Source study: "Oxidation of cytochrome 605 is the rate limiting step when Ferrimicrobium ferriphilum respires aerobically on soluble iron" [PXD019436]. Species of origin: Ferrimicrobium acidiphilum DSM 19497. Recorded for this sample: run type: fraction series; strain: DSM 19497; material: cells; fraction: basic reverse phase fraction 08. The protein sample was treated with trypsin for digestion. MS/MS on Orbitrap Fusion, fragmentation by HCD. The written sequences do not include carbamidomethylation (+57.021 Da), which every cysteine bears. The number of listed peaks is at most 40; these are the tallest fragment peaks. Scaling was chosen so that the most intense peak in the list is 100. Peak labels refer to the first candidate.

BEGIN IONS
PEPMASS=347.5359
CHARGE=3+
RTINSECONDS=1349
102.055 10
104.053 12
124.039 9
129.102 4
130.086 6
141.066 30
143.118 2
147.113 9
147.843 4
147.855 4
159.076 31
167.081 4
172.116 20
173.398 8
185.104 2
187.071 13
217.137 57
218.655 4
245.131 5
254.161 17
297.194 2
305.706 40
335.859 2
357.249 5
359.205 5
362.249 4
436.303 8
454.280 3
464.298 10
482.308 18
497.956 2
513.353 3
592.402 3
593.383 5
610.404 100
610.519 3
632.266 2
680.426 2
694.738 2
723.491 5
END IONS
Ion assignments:
ion	m/z
y1	147.113
y3	357.249
y4	513.353
y5	610.404
y5++	305.706
y6	723.491
y6++	362.249
b2	187.071
y1-H2O	129.102
y1-NH3	130.086
y5-NH3	593.383
y5-NH3++	297.194
a2	159.076
int. MI-CO	217.137
int. MI	245.131
int. PR	254.161
int. IPRP	464.298
immonium E	102.055
immonium M	104.053
Assignment: GEMIPRPIK
Confidence in the match: near certain
Theoretical neutral mass: 1039.5848 Da
Intensity explained: 71%
Bonds covered: 6 of 8
From protein: DNA-directed RNA polymerase subunit beta' (rpoC, A0A0D8FX28)
Species: Ferrimicrobium acidiphilum
Residues the ladder does not order: G1-E2, P7-I8